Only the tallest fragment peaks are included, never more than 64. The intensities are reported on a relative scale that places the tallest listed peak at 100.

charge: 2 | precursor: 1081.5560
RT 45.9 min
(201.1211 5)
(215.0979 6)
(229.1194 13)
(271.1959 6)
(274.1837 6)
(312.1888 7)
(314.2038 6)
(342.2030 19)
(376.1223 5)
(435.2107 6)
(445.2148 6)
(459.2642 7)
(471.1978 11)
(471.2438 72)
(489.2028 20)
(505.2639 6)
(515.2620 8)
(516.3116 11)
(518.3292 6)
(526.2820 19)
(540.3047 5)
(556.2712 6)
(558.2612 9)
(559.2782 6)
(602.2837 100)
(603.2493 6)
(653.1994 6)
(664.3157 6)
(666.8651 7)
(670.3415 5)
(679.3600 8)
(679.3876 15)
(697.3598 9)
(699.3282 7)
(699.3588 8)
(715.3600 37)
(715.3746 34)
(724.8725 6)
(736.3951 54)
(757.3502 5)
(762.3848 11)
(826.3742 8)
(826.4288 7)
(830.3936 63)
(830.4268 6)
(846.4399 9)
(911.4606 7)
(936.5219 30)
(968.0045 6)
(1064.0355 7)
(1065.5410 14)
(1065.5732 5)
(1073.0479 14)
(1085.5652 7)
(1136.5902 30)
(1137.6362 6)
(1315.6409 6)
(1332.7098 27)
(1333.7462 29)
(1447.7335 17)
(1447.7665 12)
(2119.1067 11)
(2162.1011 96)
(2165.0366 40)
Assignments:
* 201.12 = a2
* 229.12 = b2
* 274.18 = y2
* 314.20 = a3
* 342.20 = b3
* 471.24 = b4
* 489.20 = internal-EMLD
* 505.26 = internal-YEIV
* 516.31 = y4
* 602.28 = b5
* 666.87 = y12(2+)
* 679.39 = y5
* 697.36 = b6-18
* 715.37 = b6
* 736.40 = y6
* 830.39 = b7
* 846.44 = y15(2+)
* 936.52 = y8
* 1065.57 = y9
* 1073.05 = precursor-17(2+)
* 1136.59 = y10
* 1332.71 = y12
* 1447.73 = y13
* 2162.10 = precursor
Candidates, best first:
  DLIEMLDPVAESLGYEIVR (prob. 0.99)
Elemental formula: C96H156N22O32S
Precursor mass error: -0.1 ppm
Backbone bonds with an ion: 13 of 18
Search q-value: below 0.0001
From protein: Ribosome maturation factor RimP (rimP, B8GX01)
Residues: 10-28
Taxon: Caulobacter vibrioides
Order taken from the database: D1-L2, P8-V9, S12-L13, E16-I17, V18-R19

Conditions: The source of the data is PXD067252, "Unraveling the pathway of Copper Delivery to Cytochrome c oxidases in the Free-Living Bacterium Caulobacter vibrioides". Sampled organism(s): Caulobacter vibrioides NA1000. The sample: strain: NA1000; material: whole cells. The enzyme used for digestion was trypsin. Spectra from timsTOF Pro.